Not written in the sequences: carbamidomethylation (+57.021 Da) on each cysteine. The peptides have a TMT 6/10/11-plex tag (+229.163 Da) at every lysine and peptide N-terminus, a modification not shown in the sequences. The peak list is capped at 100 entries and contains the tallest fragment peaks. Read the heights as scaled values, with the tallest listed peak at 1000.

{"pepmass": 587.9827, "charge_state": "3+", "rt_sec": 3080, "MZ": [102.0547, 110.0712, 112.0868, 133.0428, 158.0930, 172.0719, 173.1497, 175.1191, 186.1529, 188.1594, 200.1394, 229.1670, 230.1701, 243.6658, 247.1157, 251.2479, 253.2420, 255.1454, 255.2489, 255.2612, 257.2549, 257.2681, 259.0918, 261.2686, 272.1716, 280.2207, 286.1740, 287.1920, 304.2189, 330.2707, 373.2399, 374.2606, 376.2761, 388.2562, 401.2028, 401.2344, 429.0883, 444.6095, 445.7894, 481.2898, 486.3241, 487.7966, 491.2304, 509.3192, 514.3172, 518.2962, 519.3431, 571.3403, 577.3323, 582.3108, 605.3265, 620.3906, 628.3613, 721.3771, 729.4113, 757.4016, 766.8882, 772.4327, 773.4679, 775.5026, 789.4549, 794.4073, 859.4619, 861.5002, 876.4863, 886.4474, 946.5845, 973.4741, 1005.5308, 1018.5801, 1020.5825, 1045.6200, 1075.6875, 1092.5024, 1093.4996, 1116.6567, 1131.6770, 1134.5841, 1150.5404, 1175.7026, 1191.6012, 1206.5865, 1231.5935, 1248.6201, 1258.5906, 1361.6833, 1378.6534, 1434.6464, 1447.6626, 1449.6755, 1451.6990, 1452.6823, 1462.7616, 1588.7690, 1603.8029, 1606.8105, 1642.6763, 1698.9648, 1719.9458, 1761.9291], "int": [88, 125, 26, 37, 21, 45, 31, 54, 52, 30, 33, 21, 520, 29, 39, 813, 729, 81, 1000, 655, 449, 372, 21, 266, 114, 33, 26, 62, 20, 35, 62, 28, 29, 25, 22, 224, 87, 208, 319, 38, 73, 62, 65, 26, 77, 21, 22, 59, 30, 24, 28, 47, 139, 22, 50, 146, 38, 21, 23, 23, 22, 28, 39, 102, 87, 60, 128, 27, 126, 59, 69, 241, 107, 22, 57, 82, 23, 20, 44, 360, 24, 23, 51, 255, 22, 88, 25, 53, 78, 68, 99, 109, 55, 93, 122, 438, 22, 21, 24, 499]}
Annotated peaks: 175.1191 is y1+, 272.1716 is y2+, 789.4549 is y4+, 876.4863 is y5+, 1005.5308 is y6+, 1134.5841 is y7+, 1191.6012 is y8+, 1248.6201 is y9+, 1361.6833 is y10+, 287.1920 is b1+, 401.2344 is b2+, 514.3172 is b3+, 571.3403 is b4+, 628.3613 is b5+, 757.4016 is b6+, 886.4474 is b7+, 973.4741 is b8+, 794.4073 is b11++, 158.0930 is y1-NH3+, 255.1454 is y2-NH3+, 772.4327 is y4-NH3+, 859.4619 is y5-NH3+, 1231.5935 is y9-NH3+, 373.2399 is a2+, 486.3241 is a3+, 729.4113 is a6+, 582.3108 is precursor-NH3+++, 1761.9291 is precursor+, 102.0547 is immonium E, 112.0868 is immonium R-NH3, 133.0428 is immonium C(cam), 230.1701 is cleaved tag
Call: GNIGGEESCKPR
How sure: 99%
PTMs: only the fixed ones
Formula: C67[13C]8H126N20[15N]2O24S
Calculated monoisotopic mass: 1760.9245 Da
Mass error: +1.0 ppm
Intensity explained: 27%
Bond coverage: 10 of 11
Precursor neutral mass: 1760.926 Da

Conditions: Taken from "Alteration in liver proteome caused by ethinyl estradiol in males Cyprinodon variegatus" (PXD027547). Sample source (organism): Cyprinodon variegatus. Conditions of this sample: run type: fraction series; material: liver; sex: male; TMT mix: 5 ethinyl estradiol 100 ng/L pools and 5 solvent control (DMSO) pools; time: 7 days exposure. Digestion enzyme: trypsin. The mass spectrometer was LTQ Orbitrap Elite.